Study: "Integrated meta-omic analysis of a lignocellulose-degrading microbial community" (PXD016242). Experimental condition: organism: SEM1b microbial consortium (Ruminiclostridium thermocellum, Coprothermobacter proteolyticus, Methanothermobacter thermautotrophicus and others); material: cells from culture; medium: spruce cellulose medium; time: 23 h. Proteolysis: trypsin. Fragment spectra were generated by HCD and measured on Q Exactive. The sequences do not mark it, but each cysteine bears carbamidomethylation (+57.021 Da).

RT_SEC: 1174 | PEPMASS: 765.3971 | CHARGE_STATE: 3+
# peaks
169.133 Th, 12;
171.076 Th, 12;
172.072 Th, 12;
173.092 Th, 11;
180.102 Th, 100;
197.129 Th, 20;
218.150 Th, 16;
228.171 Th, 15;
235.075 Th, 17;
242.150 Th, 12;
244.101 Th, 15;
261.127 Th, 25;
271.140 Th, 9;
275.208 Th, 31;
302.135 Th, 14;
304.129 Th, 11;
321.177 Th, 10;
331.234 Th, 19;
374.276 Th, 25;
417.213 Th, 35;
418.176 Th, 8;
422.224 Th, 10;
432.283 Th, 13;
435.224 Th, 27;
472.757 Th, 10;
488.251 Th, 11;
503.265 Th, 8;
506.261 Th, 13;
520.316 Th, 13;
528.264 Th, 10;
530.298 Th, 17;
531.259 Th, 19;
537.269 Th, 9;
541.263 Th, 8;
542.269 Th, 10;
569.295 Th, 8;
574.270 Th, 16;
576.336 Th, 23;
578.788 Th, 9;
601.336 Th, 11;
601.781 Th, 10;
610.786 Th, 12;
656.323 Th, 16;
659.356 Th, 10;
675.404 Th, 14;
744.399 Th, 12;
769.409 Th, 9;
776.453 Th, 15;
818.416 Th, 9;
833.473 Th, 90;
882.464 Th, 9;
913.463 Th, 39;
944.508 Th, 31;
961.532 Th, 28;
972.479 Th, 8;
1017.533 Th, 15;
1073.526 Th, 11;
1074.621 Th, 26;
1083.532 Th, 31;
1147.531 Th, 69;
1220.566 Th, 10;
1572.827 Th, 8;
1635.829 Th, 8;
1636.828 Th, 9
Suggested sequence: LM(+15.99)GNVKPSETM(+15.99)LQGTVSDVKK
Estimated confidence: very strong
Modified residues: oxidation on M2 and oxidation on M11; Chemical formula: C96H168N26O34S2; Explained intensity: 50%; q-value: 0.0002; Protein: Methyltransferase MtaA/CmuA family (Cthe_2785, A3DJ55); Observed mass: 2293.169 Da; Residues the ladder does not order: L1-M2, G3-V5, P7-S8, S17-D18
Peak labels:
| m/z | ion |
|---|---|
| 275.208 | y2 +KK |
| 374.276 | y3 +V |
| 576.336 | y5 +SD |
| 675.404 | y6 +V |
| 776.453 | y7 +T |
| 833.473 | y8 +G |
| 961.532 | y9 +Q |
| 1074.621 | y10 +L |
| 1635.829 | y15 |
| 818.416 | y15++ |
| 882.464 | y16++ +K |
| 1017.533 | y19++ +GNV |
| 261.127 | b2 +LM(+15.99) |
| 531.259 | b5 +GNV |
| 659.356 | b6 +K |
| 422.224 | b8++ +PS |
| 972.479 | b9 +E |
| 1073.526 | b10 +T |
| 537.269 | b10++ |
| 1220.566 | b11 +M(+15.99) |
| 610.786 | b11++ |
| 944.508 | y9-NH3 |
| 472.757 | y9-NH3++ |
| 197.129 | b2-CH4SO |
| 321.177 | b6-H2O++ |
| 528.264 | b10-H2O++ |
| 601.781 | b11-H2O++ |
| 503.265 | a5 |
| 172.072 | internal GN |
| 228.171 | internal VK |
| 242.150 | internal LQ |
| 271.140 | internal GNV |
| 302.135 | internal VSD |
| 418.176 | internal M(+15.99)GNV |
| 1636.828 | y15 isotope |